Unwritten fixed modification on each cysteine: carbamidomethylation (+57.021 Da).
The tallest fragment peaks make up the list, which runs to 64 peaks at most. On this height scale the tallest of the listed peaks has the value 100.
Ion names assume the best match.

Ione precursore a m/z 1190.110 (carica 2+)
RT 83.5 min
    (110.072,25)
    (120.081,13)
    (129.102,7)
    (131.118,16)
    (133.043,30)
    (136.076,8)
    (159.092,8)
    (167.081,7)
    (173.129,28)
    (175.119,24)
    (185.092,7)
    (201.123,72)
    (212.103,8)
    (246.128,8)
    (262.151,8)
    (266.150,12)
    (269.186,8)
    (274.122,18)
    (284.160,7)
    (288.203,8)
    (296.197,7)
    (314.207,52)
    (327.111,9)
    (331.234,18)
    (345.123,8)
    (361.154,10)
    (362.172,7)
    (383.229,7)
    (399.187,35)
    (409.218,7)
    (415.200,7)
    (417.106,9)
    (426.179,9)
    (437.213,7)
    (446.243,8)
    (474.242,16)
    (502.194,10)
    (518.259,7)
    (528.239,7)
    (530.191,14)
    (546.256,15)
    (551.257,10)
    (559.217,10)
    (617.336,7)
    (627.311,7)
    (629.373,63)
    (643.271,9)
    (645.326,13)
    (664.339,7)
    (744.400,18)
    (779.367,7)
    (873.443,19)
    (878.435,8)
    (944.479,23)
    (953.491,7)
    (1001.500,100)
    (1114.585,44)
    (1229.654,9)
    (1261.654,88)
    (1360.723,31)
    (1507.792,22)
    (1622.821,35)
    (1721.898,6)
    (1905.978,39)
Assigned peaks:
175.119  y1 +R
288.203  y2 +L
629.373  y6
744.400  y7 +D
873.443  y8 +E
944.479  y9 +A
1001.500  y10 +G
1114.585  y11 +L
1261.654  y12 +F
1360.723  y13 +V
1507.792  y14 +F
1622.821  y15 +D
1721.898  y16 +V
1905.978  y18 +PS
953.491  y18^2
201.123  b2 +SL
314.207  b3 +L
474.242  b4 +C
296.197  b3-18
173.129  a2
446.243  a4
167.081  internal PS-18
185.092  internal PS
246.128  internal LC-28
266.150  internal PSV-18
274.122  internal LC
284.160  internal PSV
327.111  internal CPS-18
345.123  internal CPS
362.172  internal VDF
399.187  internal PSVD
546.256  internal PSVDF
645.326  internal PSVDFV
120.081  imm(F)
133.043  imm(C(cam))
Match: SLLCPSVDFVFLGAEDGGQVLR
ID confidence: 99%
Theoretical neutral mass: 2378.1940 Da; Intensity explained: 77%; Backbone bonds with an ion: 16 of 21; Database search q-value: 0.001; From protein: Alpha-2-macroglobulin (A2M, Q7SIH1); Species: Bos taurus; Measured neutral mass: 2378.205 Da; Stretches of unproven order: S1-L2, P5-S6, G17-V20

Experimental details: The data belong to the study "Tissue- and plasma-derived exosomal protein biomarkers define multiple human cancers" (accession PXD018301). Species in the dataset: Homo sapiens and Mus musculus. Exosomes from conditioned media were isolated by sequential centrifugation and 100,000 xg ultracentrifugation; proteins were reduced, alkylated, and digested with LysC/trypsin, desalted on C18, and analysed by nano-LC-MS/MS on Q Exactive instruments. Experimental condition: strain: 4T1 (breast cancer cell line); material: exosomes from cell culture supernatant; extract: sequential ultracentrifugation, tryptic digest. Proteolysis: trypsin. How were the ions fragmented? By HCD.